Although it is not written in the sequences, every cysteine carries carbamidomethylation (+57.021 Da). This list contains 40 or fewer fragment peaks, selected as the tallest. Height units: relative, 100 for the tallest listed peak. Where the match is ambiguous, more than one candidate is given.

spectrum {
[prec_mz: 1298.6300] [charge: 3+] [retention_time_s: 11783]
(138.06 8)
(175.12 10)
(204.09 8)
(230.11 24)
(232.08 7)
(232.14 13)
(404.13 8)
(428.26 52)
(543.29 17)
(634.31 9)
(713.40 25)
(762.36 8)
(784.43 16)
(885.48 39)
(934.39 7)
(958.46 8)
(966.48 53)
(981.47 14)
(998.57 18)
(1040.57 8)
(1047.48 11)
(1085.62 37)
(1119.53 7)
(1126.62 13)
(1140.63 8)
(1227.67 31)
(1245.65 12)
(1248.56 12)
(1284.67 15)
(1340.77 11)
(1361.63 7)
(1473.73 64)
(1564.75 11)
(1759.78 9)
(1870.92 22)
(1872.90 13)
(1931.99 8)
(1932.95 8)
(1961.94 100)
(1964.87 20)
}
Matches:
- LEKSKRALETQMEEMKTQLEELEDELQATEDAK (confidence 60%)
Neutral mass: 3892.868 Da
Ions assigned:
634.31 → y6+
762.36 → y7+
1119.53 → y10+
1248.56 → y11+
1361.63 → y12+
1961.94 → y17+
981.47 → y17++

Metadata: The sample derives from Homo sapiens. Recorded for this sample: material: cells; extract: HLA class I bound peptides (immunoprecipitation); fraction: SCX fraction 1. These are HCD spectra.